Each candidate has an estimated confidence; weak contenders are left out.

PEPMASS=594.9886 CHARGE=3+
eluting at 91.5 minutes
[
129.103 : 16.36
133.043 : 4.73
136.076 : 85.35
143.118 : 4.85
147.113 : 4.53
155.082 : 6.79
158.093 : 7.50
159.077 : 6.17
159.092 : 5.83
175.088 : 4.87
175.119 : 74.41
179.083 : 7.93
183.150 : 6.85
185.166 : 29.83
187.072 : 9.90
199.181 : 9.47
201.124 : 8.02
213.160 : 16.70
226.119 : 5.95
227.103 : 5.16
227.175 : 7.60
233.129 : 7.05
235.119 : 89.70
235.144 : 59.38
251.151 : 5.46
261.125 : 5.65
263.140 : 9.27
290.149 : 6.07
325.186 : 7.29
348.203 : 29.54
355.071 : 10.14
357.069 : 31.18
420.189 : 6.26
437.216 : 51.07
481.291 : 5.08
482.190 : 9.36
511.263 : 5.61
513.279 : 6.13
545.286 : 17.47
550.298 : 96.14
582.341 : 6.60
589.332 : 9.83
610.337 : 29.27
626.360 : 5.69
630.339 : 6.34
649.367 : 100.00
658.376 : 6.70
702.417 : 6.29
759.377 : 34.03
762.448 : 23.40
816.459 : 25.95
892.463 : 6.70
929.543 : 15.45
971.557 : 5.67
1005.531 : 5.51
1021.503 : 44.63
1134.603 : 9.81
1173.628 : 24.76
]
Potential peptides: {"YVPHLPAGGEIVLFDR": "99%"}
Chemical formula: C84H127N21O22 | Calculated mass: 1781.9465 Da | Matched intensity: 74% | Bonds covered: 10 of 15 | Source protein: ADP/GDP-polyphosphate phosphotransferase (Pden_3709, A1B8D2) | Protein positions: 126-141 | Organism: Paracoccus denitrificans | Order taken from the database: Y1-V2, P3-L5, P6-A7
Marked peaks:
[
129.103 : 16.36 = unknown
133.043 : 4.73 = unknown
136.076 : 85.35 = imm. Y
143.118 : 4.85 = unknown
147.113 : 4.53 = unknown
155.082 : 6.79 = unknown
158.093 : 7.50 = y1-NH3
159.077 : 6.17 = internal GE-CO
159.092 : 5.83 = unknown
175.088 : 4.87 = unknown
175.119 : 74.41 = y1
179.083 : 7.93 = unknown
183.150 : 6.85 = unknown
185.166 : 29.83 = internal IV-CO
187.072 : 9.90 = internal GE
199.181 : 9.47 = unknown
201.124 : 8.02 = unknown
213.160 : 16.70 = internal IV
226.119 : 5.95 = internal PAG
227.103 : 5.16 = unknown
227.175 : 7.60 = unknown
233.129 : 7.05 = unknown
235.119 : 89.70 = internal PH
235.144 : 59.38 = a2
251.151 : 5.46 = internal HL
261.125 : 5.65 = unknown
263.140 : 9.27 = b2
290.149 : 6.07 = y2
325.186 : 7.29 = y5^2+
348.203 : 29.54 = internal PHL
355.071 : 10.14 = unknown
357.069 : 31.18 = unknown
420.189 : 6.26 = y3-NH3
437.216 : 51.07 = y3
481.291 : 5.08 = unknown
482.190 : 9.36 = unknown
511.263 : 5.61 = b10^2+
513.279 : 6.13 = unknown
545.286 : 17.47 = unknown
550.298 : 96.14 = y4
582.341 : 6.60 = a5
589.332 : 9.83 = unknown
610.337 : 29.27 = b5
626.360 : 5.69 = unknown
630.339 : 6.34 = unknown
649.367 : 100.00 = y5
658.376 : 6.70 = unknown
702.417 : 6.29 = unknown
759.377 : 34.03 = unknown
762.448 : 23.40 = y6
816.459 : 25.95 = unknown
892.463 : 6.70 = b9
929.543 : 15.45 = unknown
971.557 : 5.67 = unknown
1005.531 : 5.51 = y9
1021.503 : 44.63 = b10
1134.603 : 9.81 = b11
1173.628 : 24.76 = y11
]

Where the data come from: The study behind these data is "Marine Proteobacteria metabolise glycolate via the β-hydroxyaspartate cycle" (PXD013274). The sample analysed here came from Paracoccus denitrificans PD1222. Sample details: strain: PD1222; material: cells; time: mid-exponential phase; extract: SDS lysate, tryptic peptides (SP3). Protease for the digest: trypsin. The instrument used was Q Exactive.